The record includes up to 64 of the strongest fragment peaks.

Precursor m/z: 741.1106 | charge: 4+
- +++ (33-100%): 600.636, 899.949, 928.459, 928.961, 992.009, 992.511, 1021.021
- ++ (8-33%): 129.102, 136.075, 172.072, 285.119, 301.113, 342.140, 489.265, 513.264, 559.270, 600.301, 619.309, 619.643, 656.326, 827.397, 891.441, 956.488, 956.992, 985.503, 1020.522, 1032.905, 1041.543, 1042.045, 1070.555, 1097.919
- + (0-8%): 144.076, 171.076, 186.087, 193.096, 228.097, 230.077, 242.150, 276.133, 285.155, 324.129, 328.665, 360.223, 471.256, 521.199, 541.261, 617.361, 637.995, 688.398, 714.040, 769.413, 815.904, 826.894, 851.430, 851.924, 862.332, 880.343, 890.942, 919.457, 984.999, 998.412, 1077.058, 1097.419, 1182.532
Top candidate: [Carbamidomethyl]-GGSTGYDNAVALPAGGRGDEEELAKENVK
Estimated probability: 25%
Could also be: GGSTGYD[Carbamidomethyl]NAVALPAGGRGDEEELAKENVK (5%)
What each peak is under the best match: 129.102 [y1-18]; 136.075 [imm(Y)]; 144.076 [a2]; 172.072 [b2]; 186.087 [internal-AGG]; 242.150 [internal-AVA]; 285.155 [internal-NAV]; 301.113 [internal-DNA]; 342.140 [b4-18]; 360.223 [y3]; 471.256 [y4-18]; 489.265 [y4]; 600.301 [y17^3]; 600.636 [y17^3 M+1]; 617.361 [y5]; 637.995 [y18^3]; 688.398 [y6]; 815.904 [y15^2]; 851.430 [y16^2]; 851.924 [y16^2 M+1]; 862.332 [b9-18]; 880.343 [b9]; 890.942 [y17-18^2]; 891.441 [y17-17^2]; 899.949 [y17^2]; 956.488 [y18^2]; 956.992 [y18^2 M+1]; 992.009 [y19^2]; 992.511 [y19^2 M+1]; 1041.543 [y20^2]; 1042.045 [y20^2 M+1]; 1077.058 [y21^2]

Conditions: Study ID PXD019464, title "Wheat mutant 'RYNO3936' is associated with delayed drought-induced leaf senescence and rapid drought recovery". The sample derives from Triticum aestivum. Sample conditions: material: leaf. The enzyme used for digestion was trypsin. Measured on Orbitrap Fusion.